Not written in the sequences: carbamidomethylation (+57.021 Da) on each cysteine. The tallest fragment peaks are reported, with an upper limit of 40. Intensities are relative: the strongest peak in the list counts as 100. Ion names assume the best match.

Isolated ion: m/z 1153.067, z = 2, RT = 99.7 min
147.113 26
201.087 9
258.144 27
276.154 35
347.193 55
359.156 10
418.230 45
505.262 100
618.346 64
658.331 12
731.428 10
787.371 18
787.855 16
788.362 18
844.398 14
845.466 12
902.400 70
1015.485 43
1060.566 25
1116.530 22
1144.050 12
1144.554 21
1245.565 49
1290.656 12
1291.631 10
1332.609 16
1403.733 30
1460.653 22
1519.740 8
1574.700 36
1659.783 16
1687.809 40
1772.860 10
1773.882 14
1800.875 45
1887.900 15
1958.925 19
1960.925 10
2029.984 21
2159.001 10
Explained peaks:
* 147.113 = y1
* 276.154 = y2
* 347.193 = y3
* 418.230 = y4
* 505.262 = y5
* 618.346 = y6
* 731.428 = y7
* 845.466 = y8
* 1060.566 = y10
* 1290.656 = y12
* 1403.733 = y13
* 658.331 = b5
* 787.371 = b6
* 902.400 = b7
* 1015.485 = b8
* 1116.530 = b9
* 1245.565 = b10
* 1332.609 = b11
* 1460.653 = b12
* 1574.700 = b13
* 787.855 = b13^2
* 1687.809 = b14
* 844.398 = b14^2
* 1800.875 = b15
* 1887.900 = b16
* 1958.925 = b17
* 2029.984 = b18
* 2159.001 = b19
* 258.144 = y2-H2O
* 1144.050 = prec-H2O^2
* 1144.554 = prec-NH3^2
* 201.087 = internal AE
* 359.156 = internal SAAE
* 788.362 = b13^2 M+1
Candidate peptides:
1. IWSRDEDITESQNILSAAEK (99%)
PTMs: none | Elemental formula: C98H157N27O37 | Backbone bonds with an ion: 15 of 19 | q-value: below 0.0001 | Protein: Glutathione S-transferase kappa 1 (Gstk1, P24473) | Protein's organism: Rattus norvegicus | Measured neutral mass: 2304.119 Da

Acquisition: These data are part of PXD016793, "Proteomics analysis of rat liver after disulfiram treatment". The sample was obtained from Rattus norvegicus. Sample details: strain: Sprague-Dawley; material: liver; treatment: none (standard diet alone); dose: 0 mg/kg body weight; medium: standard diet; time: 12 weeks. Digested with trypsin. Instrument = Q Exactive; fragmentation = HCD.